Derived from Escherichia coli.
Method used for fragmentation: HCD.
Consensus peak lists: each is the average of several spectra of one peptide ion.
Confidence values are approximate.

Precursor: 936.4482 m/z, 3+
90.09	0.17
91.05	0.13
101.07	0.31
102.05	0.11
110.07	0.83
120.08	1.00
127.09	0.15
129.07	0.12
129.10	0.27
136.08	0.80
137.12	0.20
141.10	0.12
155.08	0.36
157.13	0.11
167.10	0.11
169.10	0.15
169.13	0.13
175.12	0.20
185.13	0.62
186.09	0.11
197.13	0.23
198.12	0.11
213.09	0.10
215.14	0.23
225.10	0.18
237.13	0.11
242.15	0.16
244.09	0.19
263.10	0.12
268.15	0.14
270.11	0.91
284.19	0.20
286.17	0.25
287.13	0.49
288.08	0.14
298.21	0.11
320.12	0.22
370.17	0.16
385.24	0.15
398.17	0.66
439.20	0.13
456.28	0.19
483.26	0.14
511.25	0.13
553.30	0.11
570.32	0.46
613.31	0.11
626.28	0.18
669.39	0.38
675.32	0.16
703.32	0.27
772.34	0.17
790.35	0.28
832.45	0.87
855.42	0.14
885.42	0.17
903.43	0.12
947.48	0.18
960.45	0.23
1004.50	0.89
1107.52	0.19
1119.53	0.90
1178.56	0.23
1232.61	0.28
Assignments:
ion	m/z
immonium F	120.08
internal PGD	270.11
y10	1119.53
y9	1004.50
y7	832.45
immonium H	110.07
immonium Y	136.08
internal PGDQ	398.17
y1	185.13
y5	570.32
y6	669.39
internal PG	155.08
immonium Q	101.07
b7	790.35
y11	1232.61
b6	703.32
y2	286.17
b11	1178.56
b9	960.45
b3	320.12
y4	456.28
b10	1107.52
internal DQ	244.09
internal PGDQLD	626.28
internal HS	225.10
y8	947.48
b7-18	772.34
b8-18	885.42
a6	675.32
internal QL	242.15
internal PG-28	127.09
y3	385.24
internal AP	169.10
internal DGD	288.08
internal PGDQL	511.25
internal AP-28	141.10
b2	263.10
b8	903.43
y5-17	553.30
internal NA	186.09
internal VH	237.13
Ranking:
#1 FDGFVHSIGFAPGDQLDGDYVNAVTR(+10.01)	0.99
Mods: a heavy SILAC label on R26
Formula: C120[13C]6H181N29[15N]4O40
Matched intensity: 78%
Bonds covered: 19 of 25
Source protein: Enoyl-[acyl-carrier-protein] reductase [NADH] FabI (fabI, P0AEK4)